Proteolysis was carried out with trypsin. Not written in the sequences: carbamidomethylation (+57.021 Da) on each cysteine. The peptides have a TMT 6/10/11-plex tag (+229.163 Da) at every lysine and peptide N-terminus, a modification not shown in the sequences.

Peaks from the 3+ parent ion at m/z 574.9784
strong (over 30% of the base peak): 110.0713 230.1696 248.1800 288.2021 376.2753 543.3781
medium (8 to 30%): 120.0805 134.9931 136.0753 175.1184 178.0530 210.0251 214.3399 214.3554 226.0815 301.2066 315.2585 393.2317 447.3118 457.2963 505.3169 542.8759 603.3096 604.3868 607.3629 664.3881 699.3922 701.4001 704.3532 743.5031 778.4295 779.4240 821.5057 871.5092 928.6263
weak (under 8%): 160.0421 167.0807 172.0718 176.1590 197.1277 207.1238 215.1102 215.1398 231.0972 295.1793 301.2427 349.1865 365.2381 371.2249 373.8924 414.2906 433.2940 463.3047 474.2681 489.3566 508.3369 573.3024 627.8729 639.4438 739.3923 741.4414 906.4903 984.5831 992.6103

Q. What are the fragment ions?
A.
imm Y 136.0753
y1 175.1184
cleaved tag 230.1696
y2 288.2021
a1 365.2381
b1 393.2317
y4 474.2681
y5 603.3096
b3 607.3629
b4 664.3881
y6 704.3532
b5 778.4295
b6 906.4903

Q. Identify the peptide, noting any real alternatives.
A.
1. YLTGNQLTEADIR (confidence 99%)

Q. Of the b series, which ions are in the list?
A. b1, b3, b4, b5 and b6.